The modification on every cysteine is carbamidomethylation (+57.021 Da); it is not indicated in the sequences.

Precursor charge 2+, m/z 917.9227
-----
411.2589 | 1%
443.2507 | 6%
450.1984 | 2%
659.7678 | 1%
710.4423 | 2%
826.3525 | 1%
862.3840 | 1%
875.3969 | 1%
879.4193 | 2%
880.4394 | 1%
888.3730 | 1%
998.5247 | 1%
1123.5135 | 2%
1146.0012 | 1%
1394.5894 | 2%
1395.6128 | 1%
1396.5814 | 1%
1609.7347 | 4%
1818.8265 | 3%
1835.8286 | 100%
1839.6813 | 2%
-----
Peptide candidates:
1. NQDNLQGWNK[+86.0368]TMDGK	0.30
2. NQDNLQGWNKTMDGK[+86.0368]	0.05
The fragments leave the site open.
Precursor neutral mass: 1833.831 Da
Peak identities under the best match: 879.42 is y7 | 450.20 is y4 | 862.38 is y7-NH3

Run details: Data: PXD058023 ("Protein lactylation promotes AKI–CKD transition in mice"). Sample organism: Mus musculus. Experimental condition: material: kidney. Cleavage enzyme: trypsin. Data acquired on timsTOF Pro. Fragments with a clear isotope pattern were recalculated as singly charged ions.